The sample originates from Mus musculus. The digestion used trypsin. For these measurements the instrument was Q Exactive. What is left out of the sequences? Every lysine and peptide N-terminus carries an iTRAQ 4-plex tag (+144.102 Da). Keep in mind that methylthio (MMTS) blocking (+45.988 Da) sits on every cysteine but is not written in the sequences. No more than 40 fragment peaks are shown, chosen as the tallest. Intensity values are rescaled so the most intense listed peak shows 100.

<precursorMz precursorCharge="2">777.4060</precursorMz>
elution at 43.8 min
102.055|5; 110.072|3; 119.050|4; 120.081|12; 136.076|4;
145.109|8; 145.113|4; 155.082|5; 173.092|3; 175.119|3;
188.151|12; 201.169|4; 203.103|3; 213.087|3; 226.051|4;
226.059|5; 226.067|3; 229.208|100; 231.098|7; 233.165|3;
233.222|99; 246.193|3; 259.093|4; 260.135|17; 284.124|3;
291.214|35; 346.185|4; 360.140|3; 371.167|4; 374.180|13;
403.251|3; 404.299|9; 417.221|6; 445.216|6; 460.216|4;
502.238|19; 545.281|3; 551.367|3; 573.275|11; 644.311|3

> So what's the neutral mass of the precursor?
1552.797 Da, found by subtracting 1.00728 from the m/z and multiplying the difference by 2.

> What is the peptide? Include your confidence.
{"DNAGAATEEFIK": 0.99}

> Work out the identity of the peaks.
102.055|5 immonium E; 110.072|3 ?; 119.050|4 ?; 120.081|12 immonium F; 136.076|4 ?;
145.109|8 tag ion; 145.113|4 ?; 155.082|5 ?; 173.092|3 ?; 175.119|3 ?;
188.151|12 ?; 201.169|4 ?; 203.103|3 ?; 213.087|3 ?; 226.051|4 ?;
226.059|5 ?; 226.067|3 ?; 229.208|100 ?; 231.098|7 ?; 233.165|3 ?;
233.222|99 ?; 246.193|3 ?; 259.093|4 ?; 260.135|17 b1+; 284.124|3 ?;
291.214|35 y1+; 346.185|4 a2+; 360.140|3 internal TEE; 371.167|4 ?; 374.180|13 b2+;
403.251|3 ?; 404.299|9 y2+; 417.221|6 a3+; 445.216|6 b3+; 460.216|4 ?;
502.238|19 b4+; 545.281|3 a5+; 551.367|3 y3+; 573.275|11 b5+; 644.311|3 b6+

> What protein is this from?
Fructose-bisphosphate aldolase C (Aldoc, P05063), residues 319 to 330.

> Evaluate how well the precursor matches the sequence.
Using the theoretical m/z of 777.4061, one obtains an error of -0.1 ppm.